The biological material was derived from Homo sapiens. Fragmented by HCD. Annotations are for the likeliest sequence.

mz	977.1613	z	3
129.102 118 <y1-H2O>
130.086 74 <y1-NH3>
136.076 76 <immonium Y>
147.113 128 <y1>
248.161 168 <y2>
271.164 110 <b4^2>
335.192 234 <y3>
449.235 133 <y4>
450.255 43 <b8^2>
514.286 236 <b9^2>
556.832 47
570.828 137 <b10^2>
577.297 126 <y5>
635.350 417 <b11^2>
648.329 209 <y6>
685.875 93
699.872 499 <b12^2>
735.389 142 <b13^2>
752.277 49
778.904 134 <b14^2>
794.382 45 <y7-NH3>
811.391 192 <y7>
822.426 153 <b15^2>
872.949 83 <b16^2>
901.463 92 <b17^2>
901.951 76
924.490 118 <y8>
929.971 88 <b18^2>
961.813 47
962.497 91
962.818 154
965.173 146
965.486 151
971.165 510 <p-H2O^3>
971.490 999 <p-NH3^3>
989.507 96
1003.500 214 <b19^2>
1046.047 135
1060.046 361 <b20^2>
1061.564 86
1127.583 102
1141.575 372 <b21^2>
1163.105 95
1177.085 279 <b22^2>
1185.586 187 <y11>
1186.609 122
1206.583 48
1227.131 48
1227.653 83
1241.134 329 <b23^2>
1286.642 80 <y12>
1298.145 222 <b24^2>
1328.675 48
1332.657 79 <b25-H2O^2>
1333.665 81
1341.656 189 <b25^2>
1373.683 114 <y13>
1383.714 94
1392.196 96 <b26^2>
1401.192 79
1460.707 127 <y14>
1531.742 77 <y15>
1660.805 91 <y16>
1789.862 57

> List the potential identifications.
RRVESISAQLEEASSTGGFLYAQNSTK
Assignment confidence: 99%
Other possibilities: none found

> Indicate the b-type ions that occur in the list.
b4, b8, b9, b10, b11, b12, b13, b14, b15, b16, b17, b18, b19, b20, b21, b22, b23, b24, b25 and b26.

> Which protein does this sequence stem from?
Kv channel-interacting protein 4 (KCNIP4, Q6PIL6), residues 4 to 30.

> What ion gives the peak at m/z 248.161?
That peak, m/z 248.161, is y2: the last 2 residues (TK), charge 1+.

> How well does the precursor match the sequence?
Expected m/z 977.1599; deviation +1.5 ppm.